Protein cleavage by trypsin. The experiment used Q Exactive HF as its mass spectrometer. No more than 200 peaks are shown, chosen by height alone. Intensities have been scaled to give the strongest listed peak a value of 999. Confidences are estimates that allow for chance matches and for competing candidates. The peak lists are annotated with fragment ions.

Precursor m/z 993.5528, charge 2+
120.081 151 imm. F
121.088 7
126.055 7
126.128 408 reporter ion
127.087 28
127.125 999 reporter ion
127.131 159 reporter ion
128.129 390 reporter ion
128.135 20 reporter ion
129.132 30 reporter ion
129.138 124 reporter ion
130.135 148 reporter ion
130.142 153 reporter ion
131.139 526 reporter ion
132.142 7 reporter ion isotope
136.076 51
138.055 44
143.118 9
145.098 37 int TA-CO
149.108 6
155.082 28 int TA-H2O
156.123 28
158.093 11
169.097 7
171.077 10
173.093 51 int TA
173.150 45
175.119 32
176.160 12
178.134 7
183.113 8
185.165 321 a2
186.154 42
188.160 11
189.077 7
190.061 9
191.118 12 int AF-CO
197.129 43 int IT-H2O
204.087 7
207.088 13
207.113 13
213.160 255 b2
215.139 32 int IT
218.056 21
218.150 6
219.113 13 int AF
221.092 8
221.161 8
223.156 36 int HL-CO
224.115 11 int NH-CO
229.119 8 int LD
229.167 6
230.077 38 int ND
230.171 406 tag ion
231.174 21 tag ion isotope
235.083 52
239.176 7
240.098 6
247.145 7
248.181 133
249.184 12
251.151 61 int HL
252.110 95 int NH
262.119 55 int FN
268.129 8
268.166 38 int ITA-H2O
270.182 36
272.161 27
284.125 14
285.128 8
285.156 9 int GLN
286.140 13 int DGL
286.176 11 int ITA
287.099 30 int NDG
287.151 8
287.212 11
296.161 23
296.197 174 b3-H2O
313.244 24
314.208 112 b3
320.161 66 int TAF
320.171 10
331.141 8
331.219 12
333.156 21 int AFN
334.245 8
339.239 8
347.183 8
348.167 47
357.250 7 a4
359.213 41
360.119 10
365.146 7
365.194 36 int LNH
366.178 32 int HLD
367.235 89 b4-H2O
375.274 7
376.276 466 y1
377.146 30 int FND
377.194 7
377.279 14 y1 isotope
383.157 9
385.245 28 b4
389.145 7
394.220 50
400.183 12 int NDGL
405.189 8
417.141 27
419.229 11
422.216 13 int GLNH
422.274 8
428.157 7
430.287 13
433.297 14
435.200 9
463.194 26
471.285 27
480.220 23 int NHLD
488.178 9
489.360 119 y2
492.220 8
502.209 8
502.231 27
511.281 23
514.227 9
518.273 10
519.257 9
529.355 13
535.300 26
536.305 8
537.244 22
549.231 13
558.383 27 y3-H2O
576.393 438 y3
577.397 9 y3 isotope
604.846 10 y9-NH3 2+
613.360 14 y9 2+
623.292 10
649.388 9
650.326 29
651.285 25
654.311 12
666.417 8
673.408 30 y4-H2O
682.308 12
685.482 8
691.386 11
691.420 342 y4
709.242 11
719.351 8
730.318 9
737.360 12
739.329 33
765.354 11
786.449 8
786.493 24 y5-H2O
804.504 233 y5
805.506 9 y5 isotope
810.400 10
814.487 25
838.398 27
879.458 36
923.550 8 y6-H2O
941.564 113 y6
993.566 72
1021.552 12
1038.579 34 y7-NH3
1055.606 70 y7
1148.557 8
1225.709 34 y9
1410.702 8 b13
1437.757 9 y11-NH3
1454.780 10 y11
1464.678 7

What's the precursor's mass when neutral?
1985.091 Da, obtained as 2 × (m/z − 1.00728).

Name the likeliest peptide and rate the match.
VITAFNDGLNHLDSLK[TMT6plex] [90%]

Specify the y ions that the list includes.
y1, y2, y3, y4, y5, y6, y7, y9 and y11.

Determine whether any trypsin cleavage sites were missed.
There are none.

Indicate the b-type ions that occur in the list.
b2, b3, b4 and b13.

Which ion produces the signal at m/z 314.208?
m/z 314.208: b3, the first 3 residues (VIT), charge 1+.